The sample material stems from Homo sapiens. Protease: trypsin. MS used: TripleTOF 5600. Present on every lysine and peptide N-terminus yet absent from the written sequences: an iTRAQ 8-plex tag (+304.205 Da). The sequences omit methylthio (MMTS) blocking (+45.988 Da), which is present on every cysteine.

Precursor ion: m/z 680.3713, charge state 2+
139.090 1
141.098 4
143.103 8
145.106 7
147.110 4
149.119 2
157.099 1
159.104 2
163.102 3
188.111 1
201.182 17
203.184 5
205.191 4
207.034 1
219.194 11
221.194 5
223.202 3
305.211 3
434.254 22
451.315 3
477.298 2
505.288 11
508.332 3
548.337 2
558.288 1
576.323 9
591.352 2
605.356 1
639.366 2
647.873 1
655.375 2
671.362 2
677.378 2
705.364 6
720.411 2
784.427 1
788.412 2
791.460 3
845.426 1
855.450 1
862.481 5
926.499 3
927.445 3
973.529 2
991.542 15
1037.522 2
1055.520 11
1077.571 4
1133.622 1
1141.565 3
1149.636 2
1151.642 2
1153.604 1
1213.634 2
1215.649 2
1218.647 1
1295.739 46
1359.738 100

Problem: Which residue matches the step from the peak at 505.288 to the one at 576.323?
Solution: The match is alanine (A): gap 71.035, residue mass 71.037.

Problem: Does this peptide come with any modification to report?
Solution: Yes. Modification list: oxidation on M5.

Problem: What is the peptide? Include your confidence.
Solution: EAAEM[Oxidation]GK (confidence 99%)

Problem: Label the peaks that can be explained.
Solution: 451.315 -> y(1), 508.332 -> y(2), 655.375 -> y(3), 784.427 -> y(4), 855.450 -> y(5), 926.499 -> y(6), 434.254 -> b(1), 505.288 -> b(2), 576.323 -> b(3), 705.364 -> b(4), 720.411 -> y(4)-CH4SO, 845.426 -> b(6)-CH4SO, 477.298 -> a(2), 548.337 -> a(3), 677.378 -> a(4), 671.362 -> p-H2O++, 1359.738 -> p, 305.211 -> tag ion

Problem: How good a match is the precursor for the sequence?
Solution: Error in ppm: -3.3 (calculated m/z 680.3735).

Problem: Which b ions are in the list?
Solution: b1, b2, b3 and b4.

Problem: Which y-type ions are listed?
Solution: y1, y2, y3, y4, y5 and y6.